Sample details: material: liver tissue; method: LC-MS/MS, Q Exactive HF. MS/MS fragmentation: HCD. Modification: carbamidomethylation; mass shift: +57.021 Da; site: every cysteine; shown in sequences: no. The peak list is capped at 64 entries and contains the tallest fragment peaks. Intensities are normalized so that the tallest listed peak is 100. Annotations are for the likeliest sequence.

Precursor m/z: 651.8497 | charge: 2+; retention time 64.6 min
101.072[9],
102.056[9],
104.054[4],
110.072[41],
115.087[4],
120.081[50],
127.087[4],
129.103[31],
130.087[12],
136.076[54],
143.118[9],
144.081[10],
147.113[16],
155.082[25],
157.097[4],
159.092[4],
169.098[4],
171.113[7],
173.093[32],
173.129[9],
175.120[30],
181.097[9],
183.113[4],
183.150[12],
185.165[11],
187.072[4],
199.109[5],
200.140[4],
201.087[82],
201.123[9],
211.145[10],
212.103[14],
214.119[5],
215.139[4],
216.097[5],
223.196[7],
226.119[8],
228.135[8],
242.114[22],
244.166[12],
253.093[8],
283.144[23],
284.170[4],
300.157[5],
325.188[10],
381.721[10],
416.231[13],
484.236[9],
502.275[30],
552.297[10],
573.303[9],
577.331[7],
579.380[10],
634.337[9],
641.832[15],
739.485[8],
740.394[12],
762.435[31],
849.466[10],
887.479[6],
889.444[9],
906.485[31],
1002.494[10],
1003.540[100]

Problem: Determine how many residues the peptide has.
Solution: Residues: 12.

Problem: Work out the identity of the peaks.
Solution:
y1 +R 175.12
y4 +FVM 552.30
y6 +PI 762.44
y6(2+) 381.72
y7 +S 849.47
y8 +G 906.49
y9 +P 1003.54
y9(2+) 502.28
b2 +AE 201.09
b3 +V 300.16
y7-H2O(2+) 416.23
a2 173.09
int PG-CO 127.09
int PG 155.08
int PI-CO 183.15
int PI 211.15
int PGS 242.11
imm(E) 102.06
imm(M) 104.05
imm(F) 120.08

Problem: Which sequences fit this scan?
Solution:
1) AEVPGSPIFVMR (confidence 0.99)